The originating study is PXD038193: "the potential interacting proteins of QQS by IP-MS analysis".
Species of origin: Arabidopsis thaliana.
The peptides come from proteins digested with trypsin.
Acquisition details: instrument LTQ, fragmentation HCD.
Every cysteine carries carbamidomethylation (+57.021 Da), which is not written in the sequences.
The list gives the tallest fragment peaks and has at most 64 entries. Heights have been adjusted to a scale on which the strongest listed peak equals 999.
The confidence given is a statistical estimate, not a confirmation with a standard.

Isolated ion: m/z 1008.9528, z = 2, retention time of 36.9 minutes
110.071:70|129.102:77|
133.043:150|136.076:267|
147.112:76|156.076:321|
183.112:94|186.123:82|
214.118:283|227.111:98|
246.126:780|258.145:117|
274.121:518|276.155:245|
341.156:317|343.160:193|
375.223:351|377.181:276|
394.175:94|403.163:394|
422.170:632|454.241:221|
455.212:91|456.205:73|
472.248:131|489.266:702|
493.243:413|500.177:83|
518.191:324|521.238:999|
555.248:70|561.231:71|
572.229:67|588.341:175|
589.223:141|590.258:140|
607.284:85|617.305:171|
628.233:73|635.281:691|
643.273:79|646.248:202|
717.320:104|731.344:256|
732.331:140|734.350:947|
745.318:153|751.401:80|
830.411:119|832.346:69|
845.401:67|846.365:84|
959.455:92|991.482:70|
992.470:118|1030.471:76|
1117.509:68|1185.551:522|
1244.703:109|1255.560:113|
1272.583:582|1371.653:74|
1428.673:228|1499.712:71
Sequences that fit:
1. CLEDAGVSPEEVNYINAH (prob. 0.99)
Mods: only the fixed ones
Monoisotopic mass: 2015.8895 Da
Precursor mass error: +0.8 ppm
Bond coverage: 15 of 17
Observed mass: 2015.891 Da
Specificity: one end was not made by the enzyme
Order taken from the database: C1-L2, P9-E10
Explained peaks:
110.071:70 = H immonium|129.102:77 = ?|
133.043:150 = a1+|136.076:267 = Y immonium|
147.112:76 = ?|156.076:321 = y1+|
183.112:94 = ?|186.123:82 = int. VN-CO|
214.118:283 = int. VN|227.111:98 = y2+|
246.126:780 = a2+|258.145:117 = ?|
274.121:518 = b2+|276.155:245 = ?|
341.156:317 = y3+|343.160:193 = int. EVN|
375.223:351 = ?|377.181:276 = int. VNY|
394.175:94 = ?|403.163:394 = b3+|
422.170:632 = ?|454.241:221 = y4+|
455.212:91 = int. PEEV|456.205:73 = ?|
472.248:131 = ?|489.266:702 = ?|
493.243:413 = ?|500.177:83 = b4-H2O+|
518.191:324 = b4+|521.238:999 = ?|
555.248:70 = ?|561.231:71 = a5+|
572.229:67 = ?|588.341:175 = ?|
589.223:141 = b5+|590.258:140 = ?|
607.284:85 = ?|617.305:171 = y5+|
628.233:73 = b6-H2O+|635.281:691 = ?|
643.273:79 = ?|646.248:202 = b6+|
717.320:104 = a7+|731.344:256 = y6+|
732.331:140 = ?|734.350:947 = ?|
745.318:153 = b7+|751.401:80 = ?|
830.411:119 = y7+|832.346:69 = b8+|
845.401:67 = ?|846.365:84 = ?|
959.455:92 = y8+|991.482:70 = ?|
992.470:118 = ?|1030.471:76 = ?|
1117.509:68 = ?|1185.551:522 = y10+|
1244.703:109 = ?|1255.560:113 = y11-NH3+|
1272.583:582 = y11+|1371.653:74 = y12+|
1428.673:228 = y13+|1499.712:71 = y14+